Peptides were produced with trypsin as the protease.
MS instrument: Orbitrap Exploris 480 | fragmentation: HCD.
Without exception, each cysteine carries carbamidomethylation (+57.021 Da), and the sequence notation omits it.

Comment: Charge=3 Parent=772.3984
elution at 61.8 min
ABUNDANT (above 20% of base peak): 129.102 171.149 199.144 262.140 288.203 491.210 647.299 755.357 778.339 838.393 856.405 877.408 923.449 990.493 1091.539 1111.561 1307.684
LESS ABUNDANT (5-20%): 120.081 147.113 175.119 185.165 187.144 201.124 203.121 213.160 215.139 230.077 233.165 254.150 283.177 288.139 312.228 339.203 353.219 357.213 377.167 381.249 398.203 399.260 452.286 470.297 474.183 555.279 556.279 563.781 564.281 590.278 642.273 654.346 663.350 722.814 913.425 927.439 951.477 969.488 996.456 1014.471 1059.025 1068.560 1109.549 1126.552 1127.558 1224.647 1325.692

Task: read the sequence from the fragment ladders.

Precursor at m/z 772.3984 and 3+, hence neutral mass 2314.173 Da.

From the C-terminus, the y series, with water plus one proton (19.018) as its origin:
y1 147.113: +128.095 = K
y2 262.140: +115.027 = D
y3 377.167: +115.027 = D
y4 491.210: +114.043 = N
y5 590.278: +99.068 = V
y6 647.299: +57.021 = G
y7 778.339: +131.040 = M
y8 877.408: +99.069 = V
y9 990.493: +113.085 = L/I
y10 1091.539: +101.046 = T
Step from the final y ion to the whole peptide (MH+): 1223.64 = unidentified residues

b-ion ladder, read starting at the N-terminus, from a single proton (1.007):
b2 199.144: +198.137 = a gap consistent with V + V
b3 312.228: +113.084 = L/I
b4 399.260: +87.032 = S
b5 470.297: +71.037 = A
b? 1111.561: +641.264 = unidentified residues
b? 1224.647: +113.086 = L/I
b? 1325.692: +101.045 = T

Reading, N- to C-terminus: {198.137}LSA{641.264}LTLVMGVNDDK (unresolved stretches are given as masses). Read L as L or I.

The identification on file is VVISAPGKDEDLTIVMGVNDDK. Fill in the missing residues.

VV accounts for the 198.137 gap (calc. 198.137).
PGKDED accounts for the 641.264 gap (calc. 641.266).
Its calculated mass is 2314.173 Da, and the precursor gives 2314.173.

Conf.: secure, 99%
Marked peaks:
ion	m/z
y7	778.339
y6	647.299
y8	877.408
b2	199.144
a2	171.149
y4	491.210
b13-H2O	1307.684
y2	262.140
y17++	923.449
y9	990.493
b11	1111.561
y10	1091.539
y1-H2O	129.102
internal PGKDED	642.273
b5-H2O	452.286
internal PGK	283.177
y5	590.278
b3	312.228
y3	377.167
b13-H2O++	654.346
y1	147.113
internal LT-CO	187.144
internal VI-CO	185.165
internal IS	201.124
b13	1325.692
y4-NH3	474.183
internal VI	213.160
b5	470.297
internal LT	215.139
b4-H2O	381.249
b4	399.260
y20++	1059.025
b13++	663.350
internal VMG	288.139
internal PGKD	398.203
b12	1224.647
internal ND	230.077